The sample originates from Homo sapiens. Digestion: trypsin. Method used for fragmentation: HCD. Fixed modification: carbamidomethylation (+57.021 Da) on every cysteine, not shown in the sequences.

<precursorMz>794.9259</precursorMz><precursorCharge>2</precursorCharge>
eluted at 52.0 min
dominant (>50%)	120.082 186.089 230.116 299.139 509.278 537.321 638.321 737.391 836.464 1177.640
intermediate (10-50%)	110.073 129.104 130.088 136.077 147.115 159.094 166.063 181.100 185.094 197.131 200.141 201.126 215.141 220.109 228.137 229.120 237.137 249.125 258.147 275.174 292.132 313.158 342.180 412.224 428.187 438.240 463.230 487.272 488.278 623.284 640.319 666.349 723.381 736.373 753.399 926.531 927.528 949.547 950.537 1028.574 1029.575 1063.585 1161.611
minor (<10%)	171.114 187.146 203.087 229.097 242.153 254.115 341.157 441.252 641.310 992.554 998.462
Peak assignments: 147.12 (y1), 275.17 (y2), 438.24 (y3), 509.28 (y4), 638.32 (y5), 737.39 (y6), 836.46 (y7), 949.55 (y8), 1063.59 (y9), 1177.64 (y10), 185.09 (b2), 299.14 (b3), 412.22 (b4), 640.32 (b6), 753.40 (b7), 129.10 (y1-H2O), 130.09 (y1-NH3), 258.15 (y2-NH3), 623.28 (b6-NH3), 736.37 (b7-NH3), 186.09 (int AN), 200.14 (int NL-CO), 201.13 (int VE-CO), 228.14 (int NL), 229.10 (int NN), 229.12 (int VE), 292.13 (int YQ), 342.18 (int NLN), 441.25 (int NNLV), 136.08 (imm(Y))
Top hit: [+42.0106]-AANLNNLVVEAYQK
Probability correct: 99%
Alternatives: none in contention
Formula: C70H113N19O23
Calculated monoisotopic mass: 1587.8257 Da
Precursor error: +7.3 ppm
Bond coverage: 12 of 13
From protein: Integrin beta-8 (ITGB8, P26012)
Residues: 370-383
Precursor neutral mass: 1587.837 Da